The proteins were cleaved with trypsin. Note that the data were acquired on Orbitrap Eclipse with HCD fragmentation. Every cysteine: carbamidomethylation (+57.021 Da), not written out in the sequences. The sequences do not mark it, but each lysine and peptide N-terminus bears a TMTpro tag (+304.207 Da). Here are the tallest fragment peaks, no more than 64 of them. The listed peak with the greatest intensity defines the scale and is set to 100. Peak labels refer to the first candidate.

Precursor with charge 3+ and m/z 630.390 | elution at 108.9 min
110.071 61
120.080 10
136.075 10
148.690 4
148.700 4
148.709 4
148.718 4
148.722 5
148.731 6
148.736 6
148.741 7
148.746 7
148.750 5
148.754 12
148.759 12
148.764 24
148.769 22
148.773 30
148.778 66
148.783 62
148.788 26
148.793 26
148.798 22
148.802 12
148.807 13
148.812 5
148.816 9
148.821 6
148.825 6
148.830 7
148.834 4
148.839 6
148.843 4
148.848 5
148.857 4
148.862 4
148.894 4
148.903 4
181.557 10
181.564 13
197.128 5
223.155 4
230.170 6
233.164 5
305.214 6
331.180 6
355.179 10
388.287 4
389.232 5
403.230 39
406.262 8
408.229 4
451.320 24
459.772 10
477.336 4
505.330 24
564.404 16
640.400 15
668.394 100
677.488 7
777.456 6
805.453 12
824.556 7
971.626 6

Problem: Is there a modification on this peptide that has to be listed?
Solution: None.

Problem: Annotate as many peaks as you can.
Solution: [(451.320, "y1 +K"), (564.404, "y2 +I"), (677.488, "y3 +L"), (824.556, "y4 +F"), (971.626, "y5 +F"), (406.262, "b1 +T"), (505.330, "b2 +V"), (668.394, "b3 +Y"), (805.453, "b4 +H"), (403.230, "b4^2"), (459.772, "b5^2 +I"), (477.336, "a2"), (640.400, "a3"), (777.456, "a4"), (408.229, "int. IFF"), (110.071, "H immonium"), (120.080, "F immonium"), (136.075, "Y immonium"), (305.214, "tag ion")]

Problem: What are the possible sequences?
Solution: TVYHIFFLIK
ID confidence: confident

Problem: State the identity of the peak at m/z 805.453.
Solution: Identity of m/z 805.453: b4 - the first 4 residues (TVYH), charge 1+.

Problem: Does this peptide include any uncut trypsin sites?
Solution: Missed sites: 0.

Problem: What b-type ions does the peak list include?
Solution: b1, b2, b3, b4 and b5.

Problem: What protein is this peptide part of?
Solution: Zinc finger protein 292 (ZNF292, O60281), residues 326 to 335.